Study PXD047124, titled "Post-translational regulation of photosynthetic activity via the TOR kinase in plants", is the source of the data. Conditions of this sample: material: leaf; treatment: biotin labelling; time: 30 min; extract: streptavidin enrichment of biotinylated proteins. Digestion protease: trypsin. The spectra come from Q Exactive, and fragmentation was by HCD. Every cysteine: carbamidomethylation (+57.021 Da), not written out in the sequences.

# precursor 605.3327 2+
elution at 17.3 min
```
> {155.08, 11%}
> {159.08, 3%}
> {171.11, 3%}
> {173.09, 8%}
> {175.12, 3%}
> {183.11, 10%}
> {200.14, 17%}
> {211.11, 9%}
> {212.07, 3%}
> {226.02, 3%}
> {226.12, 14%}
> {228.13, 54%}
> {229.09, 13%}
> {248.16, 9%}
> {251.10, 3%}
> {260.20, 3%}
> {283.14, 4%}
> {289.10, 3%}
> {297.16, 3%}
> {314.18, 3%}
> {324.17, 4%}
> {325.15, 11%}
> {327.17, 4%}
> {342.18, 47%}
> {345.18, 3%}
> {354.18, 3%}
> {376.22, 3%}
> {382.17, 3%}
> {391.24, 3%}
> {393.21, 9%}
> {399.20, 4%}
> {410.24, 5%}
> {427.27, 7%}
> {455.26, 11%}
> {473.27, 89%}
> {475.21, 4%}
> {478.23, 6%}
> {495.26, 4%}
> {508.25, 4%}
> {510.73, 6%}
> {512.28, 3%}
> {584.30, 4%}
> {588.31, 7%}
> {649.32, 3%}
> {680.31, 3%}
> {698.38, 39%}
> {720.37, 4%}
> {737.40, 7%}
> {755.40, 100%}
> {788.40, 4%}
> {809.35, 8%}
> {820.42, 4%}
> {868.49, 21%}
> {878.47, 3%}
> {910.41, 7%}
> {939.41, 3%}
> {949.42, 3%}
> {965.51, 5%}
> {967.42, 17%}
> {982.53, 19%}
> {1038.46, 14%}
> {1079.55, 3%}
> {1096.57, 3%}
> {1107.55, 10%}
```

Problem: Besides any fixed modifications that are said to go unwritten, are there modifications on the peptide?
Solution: No.

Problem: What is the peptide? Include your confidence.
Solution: LNNLGPQPGATK
Probability: 99%

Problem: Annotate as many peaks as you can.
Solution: 755.40 [y8]; 473.27 [y5]; 228.13 [b2]; 342.18 [b3]; 698.38 [y7]; 868.49 [y9]; 982.53 [y10]; 200.14 [a2]; 226.12 [int(PQ)]; 229.09 [int(NN)]; 155.08 [int(GP)]; 325.15 [b3-NH3]; 455.26 [b4]; 248.16 [y2]; 211.11 [b2-NH3]; 173.09 [int(AT)]; 427.27 [a4]; 965.51 [y10-NH3]; 584.30 [y6-NH3]; 327.17 [int(PGAT)]; 720.37 [b7-NH3]; 324.17 [b3-H2O]; 399.20 [int(NNLG)]; 495.26 [b5-NH3]; 283.14 [int(GPQ)]; 314.18 [a3]; 1096.57 [y11]; 376.22 [y4]; 171.11 [int(LG)]; 354.18 [int(QPGA)]; 1079.55 [y11-NH3]; 512.28 [b5]

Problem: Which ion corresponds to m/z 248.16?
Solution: The signal at m/z 248.16 is annotated y2: the last 2 residues (TK), charge 1+.

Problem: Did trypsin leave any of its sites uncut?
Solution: It has none.